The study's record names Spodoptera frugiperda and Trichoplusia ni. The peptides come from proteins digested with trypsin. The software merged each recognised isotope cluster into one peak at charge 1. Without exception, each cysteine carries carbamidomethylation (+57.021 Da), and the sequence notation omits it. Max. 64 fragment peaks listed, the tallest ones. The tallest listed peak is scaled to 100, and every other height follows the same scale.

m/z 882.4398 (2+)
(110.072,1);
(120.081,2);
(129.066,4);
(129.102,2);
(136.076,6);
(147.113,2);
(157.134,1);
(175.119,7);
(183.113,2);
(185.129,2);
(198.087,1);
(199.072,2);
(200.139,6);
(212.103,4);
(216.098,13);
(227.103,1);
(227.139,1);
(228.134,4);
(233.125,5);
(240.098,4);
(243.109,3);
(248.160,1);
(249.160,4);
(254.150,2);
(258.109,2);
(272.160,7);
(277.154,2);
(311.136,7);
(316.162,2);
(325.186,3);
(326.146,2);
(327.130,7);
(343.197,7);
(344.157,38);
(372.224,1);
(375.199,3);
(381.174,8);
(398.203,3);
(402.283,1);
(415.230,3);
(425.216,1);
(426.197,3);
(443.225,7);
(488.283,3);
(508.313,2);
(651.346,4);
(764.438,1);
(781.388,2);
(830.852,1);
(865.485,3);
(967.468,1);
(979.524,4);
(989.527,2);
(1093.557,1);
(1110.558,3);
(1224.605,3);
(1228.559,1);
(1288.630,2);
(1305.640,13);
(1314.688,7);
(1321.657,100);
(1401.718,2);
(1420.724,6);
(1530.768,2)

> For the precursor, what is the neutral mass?
1762.865 Da; that is (m/z − 1.00728) times 2.

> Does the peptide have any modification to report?
The answer is no.

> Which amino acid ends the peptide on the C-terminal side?
The residue is arginine (R).

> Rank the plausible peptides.
TNQVPNMNTLYLAER, 0.99

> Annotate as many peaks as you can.
y11 = 1321.657, b3 = 344.157, b2 = 216.098, b4 = 443.225, y1 = 175.119, b3-NH3 = 327.130, y12 = 1420.724, imm. Y = 136.076, internal QV-CO = 200.139, internal PN = 212.103, internal QV = 228.134, y8 = 979.524, internal LY-CO = 249.160, y5 = 651.346, internal QVP = 325.186, y10 = 1224.605, y9 = 1110.558, y3 = 375.199, internal NQ = 243.109, b4-NH3 = 426.197, y4 = 488.283, a4 = 415.230, y7 = 865.485, b3-H2O = 326.146, a3 = 316.162, y13-H2O = 1530.768, internal LA = 185.129, internal LY = 277.154, b2-NH3 = 199.072, internal LA-CO = 157.134, y6 = 764.438, b4-H2O = 425.216, b2-H2O = 198.087